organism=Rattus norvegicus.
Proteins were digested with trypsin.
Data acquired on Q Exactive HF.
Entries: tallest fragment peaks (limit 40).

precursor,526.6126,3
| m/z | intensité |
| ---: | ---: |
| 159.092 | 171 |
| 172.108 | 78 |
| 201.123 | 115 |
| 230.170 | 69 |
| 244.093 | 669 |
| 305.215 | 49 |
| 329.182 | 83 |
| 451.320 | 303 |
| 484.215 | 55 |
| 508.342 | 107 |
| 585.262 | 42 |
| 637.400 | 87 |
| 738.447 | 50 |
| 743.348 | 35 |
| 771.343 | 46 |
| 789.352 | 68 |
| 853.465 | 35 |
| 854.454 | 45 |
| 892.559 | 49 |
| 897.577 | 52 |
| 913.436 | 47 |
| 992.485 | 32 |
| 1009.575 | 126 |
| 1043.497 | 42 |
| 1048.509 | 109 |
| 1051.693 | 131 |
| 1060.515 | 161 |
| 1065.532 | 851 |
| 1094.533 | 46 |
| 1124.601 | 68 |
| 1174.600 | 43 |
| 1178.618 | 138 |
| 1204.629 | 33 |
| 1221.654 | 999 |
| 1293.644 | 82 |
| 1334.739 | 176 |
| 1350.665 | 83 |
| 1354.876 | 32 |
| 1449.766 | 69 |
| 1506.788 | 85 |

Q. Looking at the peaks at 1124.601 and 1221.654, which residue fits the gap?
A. Delta = 97.053; match: proline (P) (residue mass 97.053).

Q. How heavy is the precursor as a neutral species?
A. 1576.816 Da, which is the difference m/z − 1.00728 multiplied by 3.

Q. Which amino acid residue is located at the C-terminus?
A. It is lysine (K).

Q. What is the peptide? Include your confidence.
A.
- AGDLPDRDTWK(+304.21) (prob. 99%)

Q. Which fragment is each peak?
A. 1221.654 = y7; 244.093 = b3; 451.320 = y1; 1334.739 = y8; 159.092 = immonium W; 1009.575 = y5; 637.400 = y2; 1506.788 = y10; 1449.766 = y9; 1124.601 = y6; 484.215 = int PDRD; 738.447 = y3; 305.215 = cleaved tag; 771.343 = int PDRDTW; 585.262 = int PDRDT; 1204.629 = y7-NH3